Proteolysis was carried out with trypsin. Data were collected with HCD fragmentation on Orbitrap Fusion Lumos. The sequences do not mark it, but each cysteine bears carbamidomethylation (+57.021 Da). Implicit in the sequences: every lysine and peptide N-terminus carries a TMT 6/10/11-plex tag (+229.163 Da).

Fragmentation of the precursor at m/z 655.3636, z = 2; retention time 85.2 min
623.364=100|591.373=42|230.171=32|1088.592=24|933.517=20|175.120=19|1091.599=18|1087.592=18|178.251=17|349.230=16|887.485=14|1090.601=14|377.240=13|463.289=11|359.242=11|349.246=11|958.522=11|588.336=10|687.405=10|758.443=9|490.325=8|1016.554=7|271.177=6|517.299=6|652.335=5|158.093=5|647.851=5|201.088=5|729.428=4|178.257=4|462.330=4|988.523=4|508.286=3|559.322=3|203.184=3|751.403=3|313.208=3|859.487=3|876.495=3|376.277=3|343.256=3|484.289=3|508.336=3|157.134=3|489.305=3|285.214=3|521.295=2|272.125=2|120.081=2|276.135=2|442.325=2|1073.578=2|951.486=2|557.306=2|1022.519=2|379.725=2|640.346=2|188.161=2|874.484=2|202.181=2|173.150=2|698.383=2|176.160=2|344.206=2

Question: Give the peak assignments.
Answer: y1+ +R = 175.120; y3+ +AL = 359.242; y5+ +AE = 559.322; y7+ +AV = 729.428; y8+ +F = 876.495; y9+ +G = 933.517; b4+ = 652.335; b5+ +V = 751.403; b7+ +AE = 951.486; b8+ +A = 1022.519; y1-NH3+ = 158.093; y2-NH3+ = 271.177; b3-CH4SO+ = 517.299; b4-CH4SO+ = 588.336; b5-CH4SO+ = 687.405; b6-CH4SO+ = 758.443; b7-CH4SO+ = 887.485; b8-CH4SO+ = 958.522; parent-CH4SO++ = 623.364; imm(F) = 120.081; tag ion = 230.171

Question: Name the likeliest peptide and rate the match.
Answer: M(ox)GFAVAEALR
How sure: near certain, 99%
Not ruled out: none found

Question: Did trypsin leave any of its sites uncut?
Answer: None present.